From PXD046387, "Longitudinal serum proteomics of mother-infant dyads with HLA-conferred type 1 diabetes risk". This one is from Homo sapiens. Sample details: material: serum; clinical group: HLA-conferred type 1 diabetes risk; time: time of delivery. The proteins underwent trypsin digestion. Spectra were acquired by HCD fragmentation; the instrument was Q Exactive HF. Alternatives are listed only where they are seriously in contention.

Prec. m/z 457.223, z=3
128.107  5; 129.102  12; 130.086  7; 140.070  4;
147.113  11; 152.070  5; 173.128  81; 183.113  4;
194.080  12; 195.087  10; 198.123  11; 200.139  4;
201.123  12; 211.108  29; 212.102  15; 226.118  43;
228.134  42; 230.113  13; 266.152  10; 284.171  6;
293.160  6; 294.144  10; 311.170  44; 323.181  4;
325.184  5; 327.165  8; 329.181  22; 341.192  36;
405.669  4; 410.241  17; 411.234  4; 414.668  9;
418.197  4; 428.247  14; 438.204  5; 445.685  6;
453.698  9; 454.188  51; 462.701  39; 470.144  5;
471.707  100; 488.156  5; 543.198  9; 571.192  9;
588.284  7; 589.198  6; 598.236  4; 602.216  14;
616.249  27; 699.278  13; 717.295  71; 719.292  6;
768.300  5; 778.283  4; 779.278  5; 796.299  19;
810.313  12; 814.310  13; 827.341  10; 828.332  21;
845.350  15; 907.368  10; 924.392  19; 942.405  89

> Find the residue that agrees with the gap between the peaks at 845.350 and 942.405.
The two peaks differ by 97.055; this matches proline (P), residue mass 97.053.

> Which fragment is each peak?
147.113 y1 +K; 284.171 y2 +H; 341.192 y3 +G; 616.249 y5 +C[Carbamidomethyl]D; 717.295 y6 +T; 845.350 y7 +Q; 942.405 y8 +P; 471.707 y8++; 228.134 b2 +VQ; 329.181 b3 +T; 428.247 b4 +V; 129.102 y1-H2O; 130.086 y1-NH3; 323.181 y3-H2O; 438.204 y4-H2O; 598.236 y5-H2O; 699.278 y6-H2O; 827.341 y7-H2O; 828.332 y7-NH3; 414.668 y7-NH3++; 924.392 y8-H2O; 462.701 y8-H2O++; 211.108 b2-NH3; 311.170 b3-H2O; 410.241 b4-H2O; 200.139 a2; 173.128 internal TV-CO; 183.113 internal TV-H2O; 195.087 internal GH; 198.123 internal PQ-CO; 201.123 internal TV; 212.102 internal QT-H2O; 226.118 internal PQ; 230.113 internal QT; 325.184 internal VPQ; 327.165 internal PQT; 470.144 internal C[Carbamidomethyl]DGH

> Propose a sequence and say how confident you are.
1) VQTVPQTC[Carbamidomethyl]DGHK, 99%

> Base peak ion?
That peak, m/z 471.707, is y8++: the last 8 residues (PQTCDGHK), charge 2+.

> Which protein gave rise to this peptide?
Pregnancy zone protein (PZP, P20742), residues 1351 to 1362.